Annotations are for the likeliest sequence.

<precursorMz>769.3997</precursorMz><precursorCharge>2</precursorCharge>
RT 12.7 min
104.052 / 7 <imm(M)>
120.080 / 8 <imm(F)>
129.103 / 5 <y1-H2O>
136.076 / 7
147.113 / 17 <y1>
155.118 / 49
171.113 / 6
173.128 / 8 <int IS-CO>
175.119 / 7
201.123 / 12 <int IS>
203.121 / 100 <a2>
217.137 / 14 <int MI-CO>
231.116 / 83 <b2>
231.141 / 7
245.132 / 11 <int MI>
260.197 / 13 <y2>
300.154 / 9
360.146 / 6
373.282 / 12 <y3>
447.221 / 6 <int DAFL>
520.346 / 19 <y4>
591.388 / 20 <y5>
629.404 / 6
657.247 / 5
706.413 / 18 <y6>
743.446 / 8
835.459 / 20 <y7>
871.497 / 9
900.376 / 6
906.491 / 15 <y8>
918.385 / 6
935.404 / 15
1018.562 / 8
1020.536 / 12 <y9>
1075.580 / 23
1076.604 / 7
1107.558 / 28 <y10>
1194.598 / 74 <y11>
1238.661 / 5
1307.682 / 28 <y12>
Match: VMISSNAEDAFLIK (firm)
Modified residues: none; Formula: C68H112N16O22S; Precursor mass error: -0.6 ppm; Explained intensity: 74%; Cleavages seen: 12 of 13; Order taken from the database: V1-M2

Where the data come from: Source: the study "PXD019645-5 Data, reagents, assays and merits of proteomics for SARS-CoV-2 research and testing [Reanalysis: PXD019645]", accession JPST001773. Cleavage enzyme: trypsin. Instrument = Orbitrap Fusion Lumos.